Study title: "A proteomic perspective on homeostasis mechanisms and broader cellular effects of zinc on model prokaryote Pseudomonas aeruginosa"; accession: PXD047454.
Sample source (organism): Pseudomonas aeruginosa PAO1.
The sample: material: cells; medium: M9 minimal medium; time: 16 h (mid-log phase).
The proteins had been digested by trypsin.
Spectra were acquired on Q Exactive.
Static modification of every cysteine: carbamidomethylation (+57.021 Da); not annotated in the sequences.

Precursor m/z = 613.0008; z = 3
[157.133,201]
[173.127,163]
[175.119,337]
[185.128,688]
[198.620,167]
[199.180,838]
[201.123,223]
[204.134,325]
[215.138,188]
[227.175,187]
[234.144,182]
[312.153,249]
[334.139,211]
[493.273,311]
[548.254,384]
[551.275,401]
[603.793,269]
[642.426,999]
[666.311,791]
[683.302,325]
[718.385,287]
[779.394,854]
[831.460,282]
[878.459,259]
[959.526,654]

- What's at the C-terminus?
  K, that is, lysine.

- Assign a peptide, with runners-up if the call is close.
  LIEHPGALQVIDFAEGK 99%

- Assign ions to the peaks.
  157.133	int AL-28
185.128	int AL
199.180	a2
204.134	y2
227.175	b2
334.139	int DFA
493.273	b4
551.275	y5
666.311	y6
718.385	b7
779.394	y7
831.460	b8
878.459	y8
959.526	b9

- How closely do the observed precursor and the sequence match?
  The computed m/z is 613.0000; the error is therefore +1.3 ppm.

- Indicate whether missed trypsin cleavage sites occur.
  Zero.